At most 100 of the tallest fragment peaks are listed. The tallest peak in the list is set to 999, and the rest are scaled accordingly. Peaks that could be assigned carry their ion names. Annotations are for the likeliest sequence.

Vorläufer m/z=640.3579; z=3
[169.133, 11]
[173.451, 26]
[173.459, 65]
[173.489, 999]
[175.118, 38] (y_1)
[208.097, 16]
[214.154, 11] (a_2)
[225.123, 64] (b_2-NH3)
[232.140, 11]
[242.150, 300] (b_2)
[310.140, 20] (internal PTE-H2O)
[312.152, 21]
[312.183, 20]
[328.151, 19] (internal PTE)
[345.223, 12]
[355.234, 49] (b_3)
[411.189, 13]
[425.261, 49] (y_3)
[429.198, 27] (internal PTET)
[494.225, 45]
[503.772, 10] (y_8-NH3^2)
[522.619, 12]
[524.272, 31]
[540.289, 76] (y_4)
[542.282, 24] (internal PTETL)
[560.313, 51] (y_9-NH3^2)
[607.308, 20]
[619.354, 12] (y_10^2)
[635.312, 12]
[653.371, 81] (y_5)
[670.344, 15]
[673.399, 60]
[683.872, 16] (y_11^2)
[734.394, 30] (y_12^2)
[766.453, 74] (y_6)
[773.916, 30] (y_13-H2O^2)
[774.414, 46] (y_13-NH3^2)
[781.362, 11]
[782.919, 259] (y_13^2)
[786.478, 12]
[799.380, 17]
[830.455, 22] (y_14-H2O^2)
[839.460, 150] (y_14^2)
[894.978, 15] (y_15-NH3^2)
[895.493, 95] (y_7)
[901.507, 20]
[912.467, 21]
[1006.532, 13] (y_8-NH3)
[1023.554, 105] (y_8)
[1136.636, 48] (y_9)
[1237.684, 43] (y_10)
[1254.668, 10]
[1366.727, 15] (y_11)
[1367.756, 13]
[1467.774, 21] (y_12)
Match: LQLPTETLQELLDLHR, secure
Modifications: none
Calculated monoisotopic mass: 1918.0524 Da
Precursor error: -0.3 ppm
Bonds covered: 13 of 15
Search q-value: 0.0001
Precursor neutral mass: 1918.052 Da
Residues whose order the peaks leave open: L1-Q2, L14-H15

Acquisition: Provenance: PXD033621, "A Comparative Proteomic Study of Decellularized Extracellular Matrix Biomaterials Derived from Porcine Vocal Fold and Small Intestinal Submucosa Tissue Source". Species: Sus scrofa. The protease here was trypsin. Instrument | Orbitrap Fusion.